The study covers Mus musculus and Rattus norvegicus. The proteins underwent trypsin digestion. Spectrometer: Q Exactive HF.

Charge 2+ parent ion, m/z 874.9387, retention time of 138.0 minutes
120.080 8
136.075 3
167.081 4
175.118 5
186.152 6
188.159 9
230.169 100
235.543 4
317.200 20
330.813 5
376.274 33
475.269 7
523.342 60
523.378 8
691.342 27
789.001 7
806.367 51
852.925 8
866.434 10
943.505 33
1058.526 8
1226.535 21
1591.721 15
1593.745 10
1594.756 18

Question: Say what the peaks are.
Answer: 120.080 [imm(F)]; 230.169 [intact tag]; 317.200 [b1+]; 376.274 [y1+]; 475.269 [b3+]; 523.342 [y2+]; 691.342 [b5+]; 806.367 [b6+]; 943.505 [y6+]; 1058.526 [y7+]; 1226.535 [b10+]

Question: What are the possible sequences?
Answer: (tmt)-STGTDDGFTDFK(tmt) [99%]

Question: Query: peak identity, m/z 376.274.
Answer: At m/z 376.274: y1+, corresponding to the last residue (K), charge 1+.